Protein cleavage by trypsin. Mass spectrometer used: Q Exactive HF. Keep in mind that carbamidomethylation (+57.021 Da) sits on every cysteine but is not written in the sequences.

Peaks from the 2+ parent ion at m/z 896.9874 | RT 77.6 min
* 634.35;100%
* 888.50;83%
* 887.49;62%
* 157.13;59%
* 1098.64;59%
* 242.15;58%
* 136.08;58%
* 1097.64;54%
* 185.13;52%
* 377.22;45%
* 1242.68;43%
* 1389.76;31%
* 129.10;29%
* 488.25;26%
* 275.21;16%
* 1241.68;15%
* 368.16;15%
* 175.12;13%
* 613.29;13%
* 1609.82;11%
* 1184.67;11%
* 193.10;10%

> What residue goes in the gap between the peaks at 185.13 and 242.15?
The gap is 57.02, which matches glycine (G), residue mass 57.02.

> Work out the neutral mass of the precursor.
1791.960 Da, found by subtracting 1.00728 from the m/z and multiplying the difference by 2.

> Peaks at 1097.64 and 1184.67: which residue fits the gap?
The difference is 87.03, which corresponds to serine (S), residue mass 87.03.

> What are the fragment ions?
- y2 +KK, 275.21
- y5 +PFD, 634.35
- y8 +PGV, 887.49
- y10 +PL, 1097.64
- y11 +S, 1184.67
- y12 +G, 1241.68
- b2 +AI, 185.13
- b3 +G, 242.15
- y1-18, 129.10
- a2, 157.13
- int GYF, 368.16
- int PFDK, 488.25
- Y immonium, 136.08
- y10+i, 1098.64

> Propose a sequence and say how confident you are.
AIGYFGSPLPGVPFDKK
Estimated probability: 99%

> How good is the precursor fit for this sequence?
The expected m/z is 896.9853, making the error +2.4 ppm.